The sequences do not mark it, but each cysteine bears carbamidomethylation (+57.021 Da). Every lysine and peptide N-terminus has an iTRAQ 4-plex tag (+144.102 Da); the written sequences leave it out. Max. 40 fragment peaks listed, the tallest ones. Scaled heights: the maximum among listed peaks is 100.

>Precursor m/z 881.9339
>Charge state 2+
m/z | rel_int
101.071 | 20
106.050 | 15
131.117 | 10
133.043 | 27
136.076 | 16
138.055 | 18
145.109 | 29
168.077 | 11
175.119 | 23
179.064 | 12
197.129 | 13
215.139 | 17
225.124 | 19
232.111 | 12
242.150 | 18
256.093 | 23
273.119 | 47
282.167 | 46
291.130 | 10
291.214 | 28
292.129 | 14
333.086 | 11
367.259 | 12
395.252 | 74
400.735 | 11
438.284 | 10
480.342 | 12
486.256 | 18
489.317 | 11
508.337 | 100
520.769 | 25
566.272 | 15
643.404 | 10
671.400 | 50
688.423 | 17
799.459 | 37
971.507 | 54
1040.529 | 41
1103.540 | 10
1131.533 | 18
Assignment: HILYQGDCVELQGS
Estimated probability: 99%
Error: +3.1 ppm | Intensity explained: 69% | Bonds covered: 9 of 13 | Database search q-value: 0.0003 | Source protein: 7-methylguanosine phosphate-specific 5'-nucleotidase (Nt5c3b, Q3UFY7) | Protein's organism: Mus musculus | Stretches of unproven order: G6-D7, V9-L11, Q12-G13
Interpreted peaks: 106.050 (y1) | 291.130 (y3) | 282.167 (b1) | 395.252 (b2) | 508.337 (b3) | 671.400 (b4) | 799.459 (b5) | 971.507 (b7) | 486.256 (b7²⁺) | 1131.533 (b8) | 566.272 (b8²⁺) | 273.119 (y3-H2O) | 367.259 (a2) | 480.342 (a3) | 643.404 (a4) | 1103.540 (a8) | 242.150 (int. LQ) | 292.129 (int. YQ) | 333.086 (int. GDC) | 101.071 (Imm-Q) | 133.043 (Imm-C(cam)) | 136.076 (Imm-Y) | 145.109 (whole tag)

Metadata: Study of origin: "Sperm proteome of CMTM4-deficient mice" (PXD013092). The biological material was derived from Mus musculus. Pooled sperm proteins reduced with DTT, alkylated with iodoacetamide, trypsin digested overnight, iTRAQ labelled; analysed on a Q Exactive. Sample conditions: material: sperm; itraq mix: Cmtm4 knockout and wild type. Protease: trypsin. Data were collected on Q Exactive.